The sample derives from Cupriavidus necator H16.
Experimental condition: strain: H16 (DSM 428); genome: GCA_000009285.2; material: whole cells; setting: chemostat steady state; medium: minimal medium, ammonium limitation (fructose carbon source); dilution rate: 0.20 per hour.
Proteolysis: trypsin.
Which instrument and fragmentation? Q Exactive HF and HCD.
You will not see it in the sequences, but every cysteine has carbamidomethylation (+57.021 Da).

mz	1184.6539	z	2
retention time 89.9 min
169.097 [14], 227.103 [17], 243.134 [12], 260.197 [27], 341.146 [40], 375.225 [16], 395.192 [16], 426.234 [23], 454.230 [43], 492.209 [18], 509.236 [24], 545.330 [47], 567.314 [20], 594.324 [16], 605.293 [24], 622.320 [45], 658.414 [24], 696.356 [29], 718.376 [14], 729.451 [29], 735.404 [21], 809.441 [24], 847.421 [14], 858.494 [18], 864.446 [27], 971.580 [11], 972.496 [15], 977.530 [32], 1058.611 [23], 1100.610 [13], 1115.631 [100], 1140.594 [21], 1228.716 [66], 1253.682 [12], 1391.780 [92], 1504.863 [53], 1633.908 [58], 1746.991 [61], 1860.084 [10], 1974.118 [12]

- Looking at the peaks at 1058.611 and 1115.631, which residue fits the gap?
  The step is 57.020; glycine (G) has residue mass 57.021 and matches it.

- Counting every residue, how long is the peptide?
  It contains 22 residues.

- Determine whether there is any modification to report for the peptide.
  No.

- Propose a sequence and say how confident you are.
  - PAPENILELYLGSLEALGLDLK [near certain]

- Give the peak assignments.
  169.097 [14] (b2), 227.103 [17] (int PE), 243.134 [12] (int LE), 260.197 [27] (y2), 341.146 [40] (int PEN), 375.225 [16] (y3), 395.192 [16] (b4), 426.234 [23] (?), 454.230 [43] (int PENI), 492.209 [18] (b5-NH3), 509.236 [24] (b5), 545.330 [47] (y5), 567.314 [20] (int PENIL), 594.324 [16] (a6), 605.293 [24] (b6-NH3), 622.320 [45] (b6), 658.414 [24] (y6), 696.356 [29] (int PENILE), 718.376 [14] (b7-NH3), 729.451 [29] (y7), 735.404 [21] (b7), 809.441 [24] (?), 847.421 [14] (b8-NH3), 858.494 [18] (y8), 864.446 [27] (b8), 971.580 [11] (y9), 972.496 [15] (?), 977.530 [32] (b9), 1058.611 [23] (y10), 1100.610 [13] (y20(2+)), 1115.631 [100] (y11), 1140.594 [21] (b10), 1228.716 [66] (y12), 1253.682 [12] (b11), 1391.780 [92] (y13), 1504.863 [53] (y14), 1633.908 [58] (y15), 1746.991 [61] (y16), 1860.084 [10] (y17), 1974.118 [12] (y18)